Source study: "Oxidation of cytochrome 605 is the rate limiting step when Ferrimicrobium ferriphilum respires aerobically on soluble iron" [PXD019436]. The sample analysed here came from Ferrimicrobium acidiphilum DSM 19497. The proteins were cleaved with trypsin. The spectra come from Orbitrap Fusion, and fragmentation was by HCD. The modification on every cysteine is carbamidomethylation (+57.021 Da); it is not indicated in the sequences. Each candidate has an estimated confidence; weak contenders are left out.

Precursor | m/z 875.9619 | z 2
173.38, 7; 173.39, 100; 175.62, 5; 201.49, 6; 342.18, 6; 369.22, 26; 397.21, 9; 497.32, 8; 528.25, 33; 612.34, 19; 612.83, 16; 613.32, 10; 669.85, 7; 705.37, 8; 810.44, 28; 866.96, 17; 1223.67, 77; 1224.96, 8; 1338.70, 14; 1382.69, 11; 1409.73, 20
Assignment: MPLADPTEQATVKPPR (good, 90%)
Formula: C76H127N21O24S
Theoretical neutral mass: 1749.9084 Da
Mass error: +0.5 ppm
Matched intensity: 65%
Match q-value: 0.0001
Organism: Ferrimicrobium acidiphilum
Order taken from the database: P2-L3, P6-V12, P14-R16
Fragment matches: 342.18 -> b(3), 369.22 -> y(3), 397.21 -> int(PLAD), 497.32 -> y(4), 528.25 -> b(5), 612.34 -> y(11)++, 669.85 -> y(12)++, 705.37 -> y(13)++, 810.44 -> y(15)++, 866.96 -> precursor-H2O++, 1223.67 -> y(11), 1338.70 -> y(12), 1382.69 -> b(13), 1409.73 -> y(13)